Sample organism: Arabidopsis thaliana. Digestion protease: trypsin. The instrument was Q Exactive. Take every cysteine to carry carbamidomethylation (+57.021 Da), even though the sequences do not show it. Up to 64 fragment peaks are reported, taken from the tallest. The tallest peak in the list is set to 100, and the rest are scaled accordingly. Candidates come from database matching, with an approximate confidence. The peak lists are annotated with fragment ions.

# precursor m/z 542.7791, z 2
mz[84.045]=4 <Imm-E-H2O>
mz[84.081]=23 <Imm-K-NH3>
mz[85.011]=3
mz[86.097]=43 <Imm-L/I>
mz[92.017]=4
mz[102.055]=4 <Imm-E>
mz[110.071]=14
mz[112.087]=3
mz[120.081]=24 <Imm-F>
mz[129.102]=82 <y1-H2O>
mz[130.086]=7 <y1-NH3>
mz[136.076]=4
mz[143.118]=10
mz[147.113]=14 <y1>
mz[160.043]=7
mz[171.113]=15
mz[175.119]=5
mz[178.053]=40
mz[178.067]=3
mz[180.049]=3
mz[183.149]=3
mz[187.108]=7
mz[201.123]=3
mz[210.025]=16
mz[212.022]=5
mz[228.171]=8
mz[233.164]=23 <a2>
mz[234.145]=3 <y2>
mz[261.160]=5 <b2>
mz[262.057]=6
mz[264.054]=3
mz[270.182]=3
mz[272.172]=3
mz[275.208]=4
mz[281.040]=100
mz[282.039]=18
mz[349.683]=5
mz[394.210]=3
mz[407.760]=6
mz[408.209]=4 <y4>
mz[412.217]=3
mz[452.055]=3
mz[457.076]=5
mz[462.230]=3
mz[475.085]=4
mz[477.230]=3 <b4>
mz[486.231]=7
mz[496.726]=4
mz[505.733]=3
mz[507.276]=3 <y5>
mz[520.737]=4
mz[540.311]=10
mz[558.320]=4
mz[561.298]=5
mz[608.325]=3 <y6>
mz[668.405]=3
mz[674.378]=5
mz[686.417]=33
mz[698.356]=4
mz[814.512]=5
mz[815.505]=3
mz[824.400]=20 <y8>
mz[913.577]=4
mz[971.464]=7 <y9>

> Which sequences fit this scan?
LFSETVSSSK
Reliability: 0.99